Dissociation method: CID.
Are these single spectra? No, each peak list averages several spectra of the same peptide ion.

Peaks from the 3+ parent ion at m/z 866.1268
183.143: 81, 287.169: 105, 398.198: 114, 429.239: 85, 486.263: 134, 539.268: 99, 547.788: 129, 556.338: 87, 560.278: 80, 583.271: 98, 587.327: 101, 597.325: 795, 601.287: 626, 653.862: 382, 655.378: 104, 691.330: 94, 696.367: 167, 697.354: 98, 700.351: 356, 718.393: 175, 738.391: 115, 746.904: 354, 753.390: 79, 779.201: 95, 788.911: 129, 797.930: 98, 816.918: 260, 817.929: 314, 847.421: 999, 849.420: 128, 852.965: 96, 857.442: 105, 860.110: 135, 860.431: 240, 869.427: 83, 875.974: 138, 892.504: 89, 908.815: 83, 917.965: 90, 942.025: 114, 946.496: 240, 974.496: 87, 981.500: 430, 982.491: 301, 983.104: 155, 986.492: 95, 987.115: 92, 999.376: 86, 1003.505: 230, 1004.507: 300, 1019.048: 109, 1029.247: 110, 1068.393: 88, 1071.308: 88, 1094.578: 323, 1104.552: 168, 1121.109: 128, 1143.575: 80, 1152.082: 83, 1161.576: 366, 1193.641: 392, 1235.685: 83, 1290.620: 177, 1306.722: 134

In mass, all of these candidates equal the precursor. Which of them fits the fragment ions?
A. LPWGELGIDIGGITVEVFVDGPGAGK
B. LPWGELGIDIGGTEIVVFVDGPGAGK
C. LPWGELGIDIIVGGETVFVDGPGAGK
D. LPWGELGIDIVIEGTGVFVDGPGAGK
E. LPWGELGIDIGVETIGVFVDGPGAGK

D.

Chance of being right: 0.99
Labelled peaks: 429.239: y5, 486.263: y6, 601.287: y7, 700.351: y8, 847.421: y9, 946.496: y10, 1003.505: y11, 1104.552: y12, 1161.576: y13, 1290.620: y14, 583.271: b5, 696.367: b6, 753.390: b7, 981.500: b9, 1094.578: b10, 1193.641: b11, 1306.722: b12, 986.492: y11-NH3, 1143.575: y13-H2O, 857.442: y18-NH3^2, 183.143: a2, 860.110: prec-H2O^3, 860.431: prec-NH3^3, 982.491: b9+i